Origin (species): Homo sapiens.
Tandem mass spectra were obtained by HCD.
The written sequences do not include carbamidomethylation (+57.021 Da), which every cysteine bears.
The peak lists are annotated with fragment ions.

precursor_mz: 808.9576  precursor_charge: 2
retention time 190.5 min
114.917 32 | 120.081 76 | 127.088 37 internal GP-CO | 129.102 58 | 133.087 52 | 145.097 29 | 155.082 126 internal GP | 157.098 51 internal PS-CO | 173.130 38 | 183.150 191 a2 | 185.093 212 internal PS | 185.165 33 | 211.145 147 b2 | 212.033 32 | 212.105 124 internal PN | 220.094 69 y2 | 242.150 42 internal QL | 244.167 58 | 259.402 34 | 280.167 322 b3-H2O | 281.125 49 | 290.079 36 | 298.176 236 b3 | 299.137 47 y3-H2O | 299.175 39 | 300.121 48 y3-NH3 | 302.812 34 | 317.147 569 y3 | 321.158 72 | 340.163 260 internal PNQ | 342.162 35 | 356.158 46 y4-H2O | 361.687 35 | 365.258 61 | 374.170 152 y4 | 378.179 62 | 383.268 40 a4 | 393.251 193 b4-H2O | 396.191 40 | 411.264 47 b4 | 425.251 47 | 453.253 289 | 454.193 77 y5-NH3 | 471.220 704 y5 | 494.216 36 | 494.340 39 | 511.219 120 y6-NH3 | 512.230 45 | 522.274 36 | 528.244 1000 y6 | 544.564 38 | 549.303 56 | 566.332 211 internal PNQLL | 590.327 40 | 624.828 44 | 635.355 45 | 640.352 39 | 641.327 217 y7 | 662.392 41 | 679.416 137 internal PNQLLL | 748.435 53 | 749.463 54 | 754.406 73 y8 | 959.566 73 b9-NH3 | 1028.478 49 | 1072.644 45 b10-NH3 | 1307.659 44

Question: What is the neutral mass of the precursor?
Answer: From (m/z − 1.00728) × 2 we get 1615.901 Da.

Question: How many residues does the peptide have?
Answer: 16 amino acid residues.

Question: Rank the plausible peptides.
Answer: PLSIPNQLLLGPGPSN
Reliability: 99%

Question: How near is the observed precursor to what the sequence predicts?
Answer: The calculated m/z comes out at 808.9540, for an error of +4.5 ppm.

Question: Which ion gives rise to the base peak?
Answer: The ion y6 gives the peak at m/z 528.244; it corresponds to the last 6 residues (GPGPSN), charge 1+.